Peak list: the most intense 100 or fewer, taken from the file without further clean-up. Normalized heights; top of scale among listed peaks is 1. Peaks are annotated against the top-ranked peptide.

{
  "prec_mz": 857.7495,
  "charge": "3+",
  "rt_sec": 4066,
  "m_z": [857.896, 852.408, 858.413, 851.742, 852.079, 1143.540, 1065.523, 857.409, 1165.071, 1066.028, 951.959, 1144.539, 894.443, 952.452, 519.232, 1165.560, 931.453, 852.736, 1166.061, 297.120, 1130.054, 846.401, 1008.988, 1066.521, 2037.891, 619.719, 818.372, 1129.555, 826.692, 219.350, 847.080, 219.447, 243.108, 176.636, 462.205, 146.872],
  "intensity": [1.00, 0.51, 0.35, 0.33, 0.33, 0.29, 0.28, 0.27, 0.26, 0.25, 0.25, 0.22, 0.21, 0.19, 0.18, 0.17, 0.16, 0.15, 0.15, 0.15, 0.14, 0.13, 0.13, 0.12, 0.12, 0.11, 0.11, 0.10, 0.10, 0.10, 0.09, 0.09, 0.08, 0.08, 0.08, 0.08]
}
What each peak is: y6+ at 818.372; y7+ +L at 931.453; y9+ +PD at 1143.540; y14++ at 894.443; y15++ +D at 951.959; y17++ +NL at 1065.523; y18++ +Q at 1129.555; y19++ +A at 1165.071; b2+ +QN at 243.108; b3-NH3+ at 297.120; p-H2O+++ at 851.742; p-H2O+++ isotope at 852.079; p-H2O+++ 2nd isotope at 852.408; p-H2O+++ 3rd isotope at 852.736; y15++ isotope at 952.452; y17++ isotope at 1066.028; y17++ 2nd isotope at 1066.521; y18++ isotope at 1130.054; y9+ isotope at 1144.539
Shortlist:
- QNAQNLDLNRNFPDLTSEYYR	90%
Monoisotopic mass: 2570.2150 Da | Precursor error: +4.5 ppm | Share of listed intensity explained: 56% | Bond coverage: 8 of 20 | Protein match: Carboxypeptidase Z (Cpz, Q8R4V4) | Location: 319-339 | Taxon: Mus musculus

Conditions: Taxonomy: Mus musculus. Protease for the digest: trypsin. The instrument in this experiment was Q Exactive; ions were fragmented by HCD.